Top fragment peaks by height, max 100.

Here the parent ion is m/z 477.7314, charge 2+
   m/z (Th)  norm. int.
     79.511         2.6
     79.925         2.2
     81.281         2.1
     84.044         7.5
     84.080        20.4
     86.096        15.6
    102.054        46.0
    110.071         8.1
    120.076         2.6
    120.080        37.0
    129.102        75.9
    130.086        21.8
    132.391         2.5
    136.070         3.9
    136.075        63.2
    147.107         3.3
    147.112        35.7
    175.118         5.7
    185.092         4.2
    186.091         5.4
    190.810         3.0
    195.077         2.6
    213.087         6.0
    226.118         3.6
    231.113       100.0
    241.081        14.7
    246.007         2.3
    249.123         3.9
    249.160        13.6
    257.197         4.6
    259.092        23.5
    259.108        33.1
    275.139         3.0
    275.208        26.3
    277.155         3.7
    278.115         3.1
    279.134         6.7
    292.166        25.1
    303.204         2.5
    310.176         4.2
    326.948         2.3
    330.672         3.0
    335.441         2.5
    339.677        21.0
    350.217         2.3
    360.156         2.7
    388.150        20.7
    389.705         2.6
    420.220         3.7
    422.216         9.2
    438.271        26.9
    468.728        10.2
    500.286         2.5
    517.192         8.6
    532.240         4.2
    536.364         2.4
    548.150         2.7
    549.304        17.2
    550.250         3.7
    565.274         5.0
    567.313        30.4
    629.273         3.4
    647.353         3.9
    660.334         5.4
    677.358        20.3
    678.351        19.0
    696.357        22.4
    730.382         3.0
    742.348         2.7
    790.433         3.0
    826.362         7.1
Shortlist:
* [-17.0265]-QFEEYKK, high
Modified residues: cyclisation to pyroglutamate on the N-terminus
Error: -1.3 ppm
Intensity explained: 79%
Source protein: Lipoyl synthase (lipA, A0A2M8TQ23)
Position in protein: 575-581
Order not fixed by the main ion series: none
Identified fragments:
mz,ion
231.113,a2
129.102,y1-H2O
136.075,Y immonium
102.054,E immonium
120.080,F immonium
147.112,y1
259.108,b2
567.313,y4
438.271,y3
275.208,y2
292.166,int YK
259.092,int EE
696.357,y5
130.086,y1-NH3
339.677,y5-H2O^2+
388.150,b3
84.080,K-NH3 immonium
678.351,y5-H2O
549.304,y4-H2O
241.081,int EE-H2O
468.728,parent-H2O^2+
422.216,y6^2+
517.192,b4
84.044,a1
257.197,y2-H2O
550.250,int EEYK
360.156,a3

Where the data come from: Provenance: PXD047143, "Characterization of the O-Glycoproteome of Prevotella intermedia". The specimen is from Prevotella intermedia ATCC 25611 = DSM 20706. Recorded for this sample: strain: ATCC 25611. The enzyme used for digestion was trypsin. Spectra from Orbitrap Fusion Lumos.